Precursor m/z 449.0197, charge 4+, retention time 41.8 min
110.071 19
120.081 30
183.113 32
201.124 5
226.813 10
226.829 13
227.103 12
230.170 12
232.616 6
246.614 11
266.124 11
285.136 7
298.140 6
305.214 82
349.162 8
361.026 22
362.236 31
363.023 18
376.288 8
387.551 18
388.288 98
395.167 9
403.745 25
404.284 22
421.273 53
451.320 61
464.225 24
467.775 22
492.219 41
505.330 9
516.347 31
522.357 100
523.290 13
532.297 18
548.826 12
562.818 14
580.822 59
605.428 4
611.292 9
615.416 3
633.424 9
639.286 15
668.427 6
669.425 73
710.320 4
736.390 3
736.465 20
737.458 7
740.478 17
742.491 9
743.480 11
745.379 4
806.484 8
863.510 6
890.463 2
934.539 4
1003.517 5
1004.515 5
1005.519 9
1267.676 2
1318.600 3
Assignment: VTK(tmtpro)PEAGHFAK(tmtpro)
Estimated probability: 99%
Modified residues: a TMTpro tag on K3 and a TMTpro tag on K11
Chemical formula: C70[13C]14H135N17[15N]4O21
Theoretical neutral mass: 1792.0492 Da
Error: +0.2 ppm
Cleavages seen: 9 of 10
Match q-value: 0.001
Fragment matches:
110.071 19 Imm-H
120.081 30 Imm-F
183.113 32 b2-H2O
201.124 5 b2
226.813 10 n/a
226.829 13 n/a
227.103 12 internal PE
230.170 12 n/a
232.616 6 n/a
246.614 11 n/a
266.124 11 internal AGH
285.136 7 internal HF
298.140 6 internal PEA
305.214 82 tag ion
349.162 8 n/a
361.026 22 n/a
362.236 31 n/a
363.023 18 n/a
376.288 8 n/a
387.551 18 y8^3
388.288 98 n/a
395.167 9 internal EAGH
403.745 25 y4^2
404.284 22 n/a
421.273 53 n/a
451.320 61 y1
464.225 24 n/a
467.775 22 y6^2
492.219 41 internal PEAGH
505.330 9 y2-NH3
516.347 31 n/a
522.357 100 y2
523.290 13 y7-H2O^2
532.297 18 y7^2
548.826 12 n/a
562.818 14 b8^2
580.822 59 y8^2
605.428 4 a3
611.292 9 n/a
615.416 3 b3-H2O
633.424 9 b3
639.286 15 internal PEAGHF
668.427 6 n/a
669.425 73 y3
710.320 4 n/a
736.390 3 n/a
736.465 20 n/a
737.458 7 n/a
740.478 17 n/a
742.491 9 n/a
743.480 11 n/a
745.379 4 n/a
806.484 8 y4
863.510 6 y5
890.463 2 n/a
934.539 4 y6
1003.517 5 n/a
1004.515 5 n/a
1005.519 9 n/a
1267.676 2 n/a
1318.600 3 n/a

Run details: The peptides come from proteins digested with trypsin. The instrument was Orbitrap Fusion Lumos.